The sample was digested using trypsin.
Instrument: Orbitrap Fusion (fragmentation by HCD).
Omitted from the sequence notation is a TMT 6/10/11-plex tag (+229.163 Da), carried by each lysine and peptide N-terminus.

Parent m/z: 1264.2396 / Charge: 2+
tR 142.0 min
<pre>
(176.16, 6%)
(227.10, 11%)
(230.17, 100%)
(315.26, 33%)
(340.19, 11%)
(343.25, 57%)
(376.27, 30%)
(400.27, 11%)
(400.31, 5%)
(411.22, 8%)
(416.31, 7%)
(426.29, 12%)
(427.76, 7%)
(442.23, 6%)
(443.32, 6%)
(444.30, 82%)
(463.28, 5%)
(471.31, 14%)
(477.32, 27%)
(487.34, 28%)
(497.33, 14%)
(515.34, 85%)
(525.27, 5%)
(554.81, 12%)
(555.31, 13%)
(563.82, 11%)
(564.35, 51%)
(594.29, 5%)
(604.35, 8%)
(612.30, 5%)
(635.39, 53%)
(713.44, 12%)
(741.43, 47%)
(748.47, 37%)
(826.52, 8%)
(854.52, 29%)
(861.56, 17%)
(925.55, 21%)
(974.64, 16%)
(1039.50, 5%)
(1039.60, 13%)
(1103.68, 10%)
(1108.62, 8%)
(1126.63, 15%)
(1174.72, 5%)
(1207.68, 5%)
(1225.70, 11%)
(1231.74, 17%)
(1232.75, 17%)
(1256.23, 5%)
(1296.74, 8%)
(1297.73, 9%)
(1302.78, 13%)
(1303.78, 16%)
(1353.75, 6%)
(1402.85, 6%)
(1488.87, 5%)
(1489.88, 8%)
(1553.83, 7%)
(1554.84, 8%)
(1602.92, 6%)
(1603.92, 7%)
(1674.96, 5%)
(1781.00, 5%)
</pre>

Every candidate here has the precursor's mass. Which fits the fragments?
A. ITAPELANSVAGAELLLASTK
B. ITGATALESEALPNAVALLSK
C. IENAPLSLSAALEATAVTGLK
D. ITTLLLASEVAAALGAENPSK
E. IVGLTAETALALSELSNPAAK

A.

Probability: 0.99
Annotated peaks: 376.27 y1, 477.32 y2, 564.35 y3, 635.39 y4, 748.47 y5, 861.56 y6, 974.64 y7, 1103.68 y8, 1174.72 y9, 1231.74 y10, 1302.78 y11, 1488.87 y13, 1602.92 y14, 343.25 b1, 444.30 b2, 515.34 b3, 741.43 b5, 854.52 b6, 925.55 b7, 1039.60 b8, 1126.63 b9, 1225.70 b10, 1296.74 b11, 1353.75 b12, 1553.83 b14, 426.29 b2-H2O, 497.33 b3-H2O, 1108.62 b9-H2O, 1207.68 b10-H2O, 315.26 a1, 416.31 a2, 487.34 a3, 713.44 a5, 826.52 a6, 227.10 internal-PE, 340.19 internal-PEL, 411.22 internal-APEL, 525.27 internal-PELAN, 612.30 internal-PELANS, 230.17 whole tag, 1232.75 y10 M+1, 1297.73 b11 M+1, 1303.78 y11 M+1, 1489.88 y13 M+1, 1554.84 b14 M+1, 1603.92 y14 M+1